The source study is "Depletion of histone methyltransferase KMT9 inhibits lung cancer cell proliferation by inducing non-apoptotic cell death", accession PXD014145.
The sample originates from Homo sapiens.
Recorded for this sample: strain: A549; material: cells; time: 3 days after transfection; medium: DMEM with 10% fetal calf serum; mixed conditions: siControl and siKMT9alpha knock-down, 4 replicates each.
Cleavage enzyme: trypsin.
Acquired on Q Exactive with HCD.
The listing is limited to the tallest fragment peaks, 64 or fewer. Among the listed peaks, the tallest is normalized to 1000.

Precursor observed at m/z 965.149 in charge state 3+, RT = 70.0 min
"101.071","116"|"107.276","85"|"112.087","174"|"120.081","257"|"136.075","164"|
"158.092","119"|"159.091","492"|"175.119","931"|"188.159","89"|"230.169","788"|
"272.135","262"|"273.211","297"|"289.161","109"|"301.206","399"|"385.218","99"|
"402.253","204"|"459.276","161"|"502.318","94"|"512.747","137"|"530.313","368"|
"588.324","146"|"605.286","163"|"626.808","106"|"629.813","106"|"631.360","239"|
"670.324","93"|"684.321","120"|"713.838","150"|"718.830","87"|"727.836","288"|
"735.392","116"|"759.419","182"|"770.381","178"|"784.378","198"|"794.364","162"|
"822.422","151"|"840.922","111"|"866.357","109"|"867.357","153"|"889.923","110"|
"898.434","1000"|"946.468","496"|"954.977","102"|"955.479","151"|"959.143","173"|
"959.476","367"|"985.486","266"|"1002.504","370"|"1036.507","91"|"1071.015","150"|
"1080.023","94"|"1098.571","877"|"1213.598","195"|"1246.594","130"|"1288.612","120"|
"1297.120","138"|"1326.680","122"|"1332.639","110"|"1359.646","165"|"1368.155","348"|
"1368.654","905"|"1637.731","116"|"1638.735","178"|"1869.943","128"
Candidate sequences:
1) [TMT6plex]-ATGATQQDANASSLLDIYSFWLNR and a sodium ion in place of a proton (+21.982 Da), position not fixed by the fragments (probable, 90%)
Peak assignments:
"101.071","116" (imm Q)|"107.276","85" (?)|"112.087","174" (imm R-NH3)|"120.081","257" (imm F)|"136.075","164" (imm Y)|
"158.092","119" (y1-NH3)|"159.091","492" (imm W)|"175.119","931" (y1)|"188.159","89" (?)|"230.169","788" (whole tag)|
"272.135","262" (y2-NH3)|"273.211","297" (a1)|"289.161","109" (y2)|"301.206","399" (b1)|"385.218","99" (y3-NH3)|
"402.253","204" (b2)|"459.276","161" (b3)|"502.318","94" (a4)|"512.747","137" (?)|"530.313","368" (b4)|
"588.324","146" (y4)|"605.286","163" (?)|"626.808","106" (?)|"629.813","106" (?)|"631.360","239" (b5)|
"670.324","93" (?)|"684.321","120" (?)|"713.838","150" (?)|"718.830","87" (?)|"727.836","288" (?)|
"735.392","116" (y5)|"759.419","182" (b6)|"770.381","178" (?)|"784.378","198" (?)|"794.364","162" (?)|
"822.422","151" (y6)|"840.922","111" (?)|"866.357","109" (?)|"867.357","153" (?)|"889.923","110" (?)|
"898.434","1000" (?)|"946.468","496" (?)|"954.977","102" (?)|"955.479","151" (?)|"959.143","173" (precursor-H2O 3+)|
"959.476","367" (precursor-NH3 3+)|"985.486","266" (y7)|"1002.504","370" (?)|"1036.507","91" (?)|"1071.015","150" (?)|
"1080.023","94" (?)|"1098.571","877" (y8)|"1213.598","195" (y9)|"1246.594","130" (y22 2+)|"1288.612","120" (y23-NH3 2+)|
"1297.120","138" (y23 2+)|"1326.680","122" (y10)|"1332.639","110" (?)|"1359.646","165" (?)|"1368.155","348" (?)|
"1368.654","905" (?)|"1637.731","116" (?)|"1638.735","178" (?)|"1869.943","128" (y16)